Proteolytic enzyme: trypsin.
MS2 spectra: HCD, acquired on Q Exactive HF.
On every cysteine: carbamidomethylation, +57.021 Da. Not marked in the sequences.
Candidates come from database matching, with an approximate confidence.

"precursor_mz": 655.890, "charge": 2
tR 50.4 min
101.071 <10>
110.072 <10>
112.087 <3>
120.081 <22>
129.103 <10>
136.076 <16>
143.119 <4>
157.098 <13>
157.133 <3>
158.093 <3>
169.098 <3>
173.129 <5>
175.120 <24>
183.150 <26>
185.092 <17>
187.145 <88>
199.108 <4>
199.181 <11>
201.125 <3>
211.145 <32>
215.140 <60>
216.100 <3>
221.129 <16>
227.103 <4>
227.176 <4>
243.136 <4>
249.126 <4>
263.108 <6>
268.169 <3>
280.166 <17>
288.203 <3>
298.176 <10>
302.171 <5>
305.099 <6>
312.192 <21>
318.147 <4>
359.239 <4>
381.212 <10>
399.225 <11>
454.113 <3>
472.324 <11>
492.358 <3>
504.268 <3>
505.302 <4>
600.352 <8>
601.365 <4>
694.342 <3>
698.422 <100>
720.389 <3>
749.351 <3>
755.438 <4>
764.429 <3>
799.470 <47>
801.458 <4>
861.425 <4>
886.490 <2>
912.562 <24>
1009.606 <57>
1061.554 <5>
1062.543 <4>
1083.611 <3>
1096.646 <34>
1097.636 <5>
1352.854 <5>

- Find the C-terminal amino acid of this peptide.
  Arginine, symbol R.

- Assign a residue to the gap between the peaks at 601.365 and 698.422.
  The residue matching the gap of 97.057 is proline (P), residue mass 97.053.

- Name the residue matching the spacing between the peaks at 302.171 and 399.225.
  They sit 97.054 apart, and that matches proline (P) (residue mass 97.053).

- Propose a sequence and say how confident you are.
  TLSPLTPEIIAR
Probability: 0.99

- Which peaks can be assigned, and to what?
  m/z 698.42: y6
m/z 187.15: a2
m/z 215.14: b2
m/z 1009.61: y9
m/z 799.47: y7
m/z 1096.65: y10
m/z 211.15: internal-PL
m/z 183.15: internal-PL-CO
m/z 175.12: y1
m/z 912.56: y8
m/z 312.19: internal-PLT
m/z 185.09: internal-SP
m/z 280.17: internal-LSP-H2O
m/z 157.10: internal-SP-CO
m/z 399.23: b4
m/z 472.32: y4
m/z 199.18: internal-II-CO
m/z 298.18: internal-LSP
m/z 381.21: b4-H2O
m/z 302.17: b3
m/z 173.13: internal-LS-CO
m/z 199.11: internal-TP
m/z 243.14: internal-EI
m/z 227.10: internal-PE
m/z 505.30: y9^2
m/z 601.37: y5
m/z 227.18: internal-II
m/z 359.24: y3
m/z 112.09: imm. R-NH3
m/z 158.09: y1-NH3
m/z 201.13: internal-LS

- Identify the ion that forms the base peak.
  The peak at m/z 698.422 is y6: the last 6 residues (PEIIAR), charge 1+.